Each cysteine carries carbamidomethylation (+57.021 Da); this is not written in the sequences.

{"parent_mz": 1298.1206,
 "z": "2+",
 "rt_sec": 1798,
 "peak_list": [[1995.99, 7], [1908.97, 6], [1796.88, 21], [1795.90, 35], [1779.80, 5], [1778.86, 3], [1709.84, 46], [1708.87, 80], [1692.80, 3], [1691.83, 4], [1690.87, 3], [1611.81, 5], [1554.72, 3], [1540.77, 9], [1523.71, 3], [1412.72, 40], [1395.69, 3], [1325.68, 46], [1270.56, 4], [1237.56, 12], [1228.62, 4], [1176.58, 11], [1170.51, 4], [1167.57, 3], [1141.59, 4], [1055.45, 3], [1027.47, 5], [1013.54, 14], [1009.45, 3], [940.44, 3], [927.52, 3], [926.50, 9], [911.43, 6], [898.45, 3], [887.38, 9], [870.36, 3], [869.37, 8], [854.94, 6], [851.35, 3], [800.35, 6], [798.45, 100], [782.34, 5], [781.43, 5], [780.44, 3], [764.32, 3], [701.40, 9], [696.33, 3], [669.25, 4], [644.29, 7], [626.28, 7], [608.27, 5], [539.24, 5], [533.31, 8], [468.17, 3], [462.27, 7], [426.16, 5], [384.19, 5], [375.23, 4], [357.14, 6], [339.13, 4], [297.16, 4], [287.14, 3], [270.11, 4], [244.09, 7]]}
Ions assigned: y3+ +SLR (375.23) | y4+ +S (462.27) | y5+ +A (533.31) | y7+ +PA (701.40) | y8+ +P (798.45) | y9+ +Q (926.50) | y10+ +S (1013.54) | y11+ +Q (1141.59) | y12+ +S (1228.62) | y13+ +P (1325.68) | y14+ +S (1412.72) | y15+ +Q (1540.77) | y16+ +A (1611.81) | y17+ +P (1708.87) | y17++ (854.94) | y18+ +S (1795.90) | y18++ (898.45) | y19+ +L (1908.97) | y20+ +S (1995.99) | y24++ (1176.58) | b2+ +DQ (244.09) | b8+ (800.35) | b9+ +S (887.38) | b11+ +PA (1055.45) | b13+ +QS (1270.56) | y8-H2O+ (780.44) | y8-NH3+ (781.43) | y14-NH3+ (1395.69) | y17-H2O+ (1690.87) | y17-NH3+ (1691.83) | y18-NH3+ (1778.86) | y24-H2O++ (1167.57) | b7-H2O+ (669.25) | b8-H2O+ (782.34) | b9-H2O+ (869.37) | b9-NH3+ (870.36) | b18-H2O+ (1779.80) | a11+ (1027.47) | int(PDG) (270.11) | int(AQS) (287.14) | int(PAQ) (297.16) | int(PDGS) (357.14) | int(SPAQ) (384.19)
Proposed sequence: DQPDGSSLSPAQSPSQSQPPAASSLR [very high]
PTMs: none; Formula: C106H171N33O43; Calculated mass: 2594.2209 Da; Mass error: +2.2 ppm; Matched intensity: 77%; Backbone bonds with an ion: 18 of 25; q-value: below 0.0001; Protein match: Myosin phosphatase Rho-interacting protein (MPRIP, Q6WCQ1); Taxon: Homo sapiens; Measured neutral mass: 2594.227 Da

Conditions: The sample analysed here came from Homo sapiens. Experimental condition: strain: HEK293T; material: cells; genotype: overexpression of GFP-USF2; treatment: GFP-Trap pull-down (bait GFP-USF2); extract: GFP-Trap eluate. Proteolysis was carried out with trypsin. Measured on Orbitrap Exploris 240 (HCD).